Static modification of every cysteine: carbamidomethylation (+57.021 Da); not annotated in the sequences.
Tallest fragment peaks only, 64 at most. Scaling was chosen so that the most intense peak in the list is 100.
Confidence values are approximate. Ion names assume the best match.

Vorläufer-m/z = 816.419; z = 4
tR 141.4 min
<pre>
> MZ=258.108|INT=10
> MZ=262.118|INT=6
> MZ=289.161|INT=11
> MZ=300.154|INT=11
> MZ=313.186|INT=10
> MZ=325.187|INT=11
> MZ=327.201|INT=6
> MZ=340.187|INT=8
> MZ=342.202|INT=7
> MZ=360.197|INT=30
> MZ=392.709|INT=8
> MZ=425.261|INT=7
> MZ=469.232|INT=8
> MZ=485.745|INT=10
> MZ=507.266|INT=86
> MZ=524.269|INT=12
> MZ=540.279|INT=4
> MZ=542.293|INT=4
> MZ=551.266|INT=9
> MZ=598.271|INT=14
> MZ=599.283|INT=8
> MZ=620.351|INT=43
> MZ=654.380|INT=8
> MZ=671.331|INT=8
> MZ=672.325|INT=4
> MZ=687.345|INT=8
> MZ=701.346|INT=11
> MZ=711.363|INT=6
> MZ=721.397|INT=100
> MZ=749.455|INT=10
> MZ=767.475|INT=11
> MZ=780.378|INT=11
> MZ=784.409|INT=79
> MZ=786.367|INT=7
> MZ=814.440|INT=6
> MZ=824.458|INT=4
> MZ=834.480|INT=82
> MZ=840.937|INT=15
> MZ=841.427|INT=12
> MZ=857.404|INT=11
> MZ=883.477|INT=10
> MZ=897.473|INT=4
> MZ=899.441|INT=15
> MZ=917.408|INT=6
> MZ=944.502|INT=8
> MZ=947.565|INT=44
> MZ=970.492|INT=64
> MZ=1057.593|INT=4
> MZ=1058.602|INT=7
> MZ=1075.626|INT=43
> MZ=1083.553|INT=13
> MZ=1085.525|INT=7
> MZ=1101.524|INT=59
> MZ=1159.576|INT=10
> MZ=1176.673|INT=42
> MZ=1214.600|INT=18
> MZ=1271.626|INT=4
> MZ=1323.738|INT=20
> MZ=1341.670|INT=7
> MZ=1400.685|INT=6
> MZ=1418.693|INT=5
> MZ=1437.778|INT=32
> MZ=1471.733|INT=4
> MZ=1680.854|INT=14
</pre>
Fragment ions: {"289.161": "y2 +NR", "360.197": "y3 +A", "507.266": "y4 +F", "620.351": "y5 +L", "721.397": "y6 +T", "834.480": "y7 +L", "947.565": "y8 +L", "1075.626": "y9 +Q", "1176.673": "y10 +T", "1323.738": "y11 +F", "1437.778": "y12 +N", "824.458": "y14++ +PI", "542.293": "b5", "671.331": "b6 +E", "784.409": "b7 +L", "392.709": "b7++", "899.441": "b8 +D", "970.492": "b9 +A", "485.745": "b9++", "1101.524": "b10 +M", "551.266": "b10++", "1214.600": "b11 +L", "1271.626": "b12 +G", "1400.685": "b13 +E", "1058.602": "y9-NH3", "599.283": "b11-NH3++", "1085.525": "b21-H2O++", "258.108": "int GEA", "262.118": "int NF", "300.154": "int LDA", "325.187": "int PIN"}
Putative peptide: IANDKELDAMLGEASGPINFTQLLTLFANR (good)
Mods: none
Chemical formula: C144H232N38O46S
Theoretical neutral mass: 3261.6704 Da
Bonds covered: 21 of 29
Species: Drosophila melanogaster
Precursor neutral mass: 3261.647 Da

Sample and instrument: Sample origin: Drosophila melanogaster. Experimental condition: material: whole larvae lysate; extract: anti-Myc immunoprecipitation. Proteins were cut into peptides with trypsin. The spectra were recorded on Q Exactive.